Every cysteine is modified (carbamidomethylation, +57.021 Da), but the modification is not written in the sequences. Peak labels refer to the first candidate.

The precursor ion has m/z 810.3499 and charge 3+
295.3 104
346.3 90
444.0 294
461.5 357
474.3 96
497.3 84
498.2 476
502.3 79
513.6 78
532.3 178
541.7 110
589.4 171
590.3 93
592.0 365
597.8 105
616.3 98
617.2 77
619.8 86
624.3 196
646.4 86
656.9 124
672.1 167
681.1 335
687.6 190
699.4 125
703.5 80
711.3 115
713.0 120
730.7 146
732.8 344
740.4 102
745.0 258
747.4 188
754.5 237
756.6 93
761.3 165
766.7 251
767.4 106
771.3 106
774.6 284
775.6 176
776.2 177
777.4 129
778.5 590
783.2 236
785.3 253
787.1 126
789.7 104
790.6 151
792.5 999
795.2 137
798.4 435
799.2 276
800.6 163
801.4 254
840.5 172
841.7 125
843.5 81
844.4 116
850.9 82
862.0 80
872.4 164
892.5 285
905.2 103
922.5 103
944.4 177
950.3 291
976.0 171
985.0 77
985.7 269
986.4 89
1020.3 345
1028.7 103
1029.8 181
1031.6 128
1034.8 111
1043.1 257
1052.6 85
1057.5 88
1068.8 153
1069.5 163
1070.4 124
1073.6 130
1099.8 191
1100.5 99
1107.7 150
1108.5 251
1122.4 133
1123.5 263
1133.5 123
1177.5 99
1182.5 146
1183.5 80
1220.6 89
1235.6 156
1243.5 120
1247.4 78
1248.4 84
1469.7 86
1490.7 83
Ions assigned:
ion	m/z
y3	346.3
y4 or y8(2+)	461.5
b9(2+)	502.3
y5	532.3
y10(2+)	592.0
b11(2+)	624.3
y6	646.4
b12(2+)	681.1
b13(2+)	754.5
b15(2+)	892.5
y8	922.5
b17(2+)	985.0
y9	1069.5
y9 M+1	1070.4
y10	1182.5
y10 M+1	1183.5
b11	1247.4
Candidate sequences: {"ESRPFISEGEDLM[Oxidation]M[Oxidation]ENADNGR": "confident"}
Modifications: oxidation on M13 and oxidation on M14 | Molecular formula: C97H153N29O40S2 | Monoisotopic mass: 2428.0271 Da | Explained intensity: 17% | Cleavages seen: 8 of 20 | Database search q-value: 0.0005 | Precursor neutral mass: 2428.028 Da

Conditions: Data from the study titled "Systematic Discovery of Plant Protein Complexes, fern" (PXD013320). Taxonomy: Ceratopteris richardii. Sample details: run type: fraction series; material: frond extract; extract: native extract, size exclusion chromatography. The protease here was trypsin. Mass spectrometer: Orbitrap Fusion. Expect fragment mass errors of up to 0.5 m/z.